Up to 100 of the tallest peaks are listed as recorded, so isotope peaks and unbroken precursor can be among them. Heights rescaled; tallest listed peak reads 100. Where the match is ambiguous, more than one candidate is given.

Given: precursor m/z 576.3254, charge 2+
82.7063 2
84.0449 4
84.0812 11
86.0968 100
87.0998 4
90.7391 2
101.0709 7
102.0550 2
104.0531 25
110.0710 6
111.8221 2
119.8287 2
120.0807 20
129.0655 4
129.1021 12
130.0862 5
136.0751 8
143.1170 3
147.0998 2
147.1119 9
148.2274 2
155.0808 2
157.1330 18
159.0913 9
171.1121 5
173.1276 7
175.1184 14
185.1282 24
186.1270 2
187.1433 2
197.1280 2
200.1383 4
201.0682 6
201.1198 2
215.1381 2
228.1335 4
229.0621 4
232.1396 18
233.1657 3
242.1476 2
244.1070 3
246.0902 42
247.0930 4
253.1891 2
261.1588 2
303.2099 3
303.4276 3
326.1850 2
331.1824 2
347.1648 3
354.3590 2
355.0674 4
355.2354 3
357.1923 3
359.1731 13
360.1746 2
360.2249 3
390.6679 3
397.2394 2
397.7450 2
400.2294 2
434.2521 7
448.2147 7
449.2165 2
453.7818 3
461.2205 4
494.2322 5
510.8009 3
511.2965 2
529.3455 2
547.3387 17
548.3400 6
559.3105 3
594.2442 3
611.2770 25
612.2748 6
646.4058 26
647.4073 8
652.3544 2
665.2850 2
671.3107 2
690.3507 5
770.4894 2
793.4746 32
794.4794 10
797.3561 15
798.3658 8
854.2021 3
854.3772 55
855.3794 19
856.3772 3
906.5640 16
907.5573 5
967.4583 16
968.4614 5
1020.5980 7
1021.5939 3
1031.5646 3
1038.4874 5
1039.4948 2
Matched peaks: 175.1184 -> y1 +R | 303.2099 -> y2 +K | 434.2521 -> y3 +M | 547.3387 -> y4 +L | 646.4058 -> y5 +V | 793.4746 -> y6 +F | 397.2394 -> y6 2+ | 906.5640 -> y7 +L | 453.7818 -> y7 2+ | 1020.5980 -> y8 +N | 510.8009 -> y8 2+ | 246.0902 -> b2 +MN | 359.1731 -> b3 +L | 229.0621 -> b2-NH3 | 331.1824 -> a3 | 200.1383 -> NL-CO internal | 228.1335 -> NL internal | 233.1657 -> LF-CO internal | 261.1588 -> LF internal | 360.2249 -> LFV internal | 84.0812 -> immonium K-NH3 | 86.0968 -> immonium L/I | 104.0531 -> immonium M | 120.0807 -> immonium F | 87.0998 -> immonium L/I isotope | 247.0930 -> b2 isotope | 360.1746 -> b3 isotope | 548.3400 -> y4 isotope | 647.4073 -> y5 isotope | 794.4794 -> y6 isotope | 1021.5939 -> y8 isotope
Peptide: MNLFVLMKR
Estimated confidence: 99%
Calculated mass: 1150.6355 Da; Error: +0.7 ppm; Explained intensity: 49%; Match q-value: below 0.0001; From protein: Electron transfer flavoprotein subunit beta (BATR1942_12025, A0ABM5LZL8); Position in protein: 1-9; Species: Bacillus atrophaeus; Observed mass: 1150.636 Da; Residues whose order the peaks leave open: none
Another precursor seems to contribute: LAIGWYTDGR (2+), giving 185.1282 -> b2 | 232.1396 -> y2 | 347.1648 -> y3 | 355.2354 -> b4 | 448.2147 -> y4 | 611.2770 -> y5 | 797.3561 -> y6 | 854.3772 -> y7 | 967.4583 -> y8

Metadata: Sample origin: Bacillus atrophaeus ATCC 9372. Experimental condition: strain: ATCC 9372; material: spores; extract: SDS-PAGE single band, trypsin digest. Protease used: trypsin. Analysis was carried out on Q Exactive HF.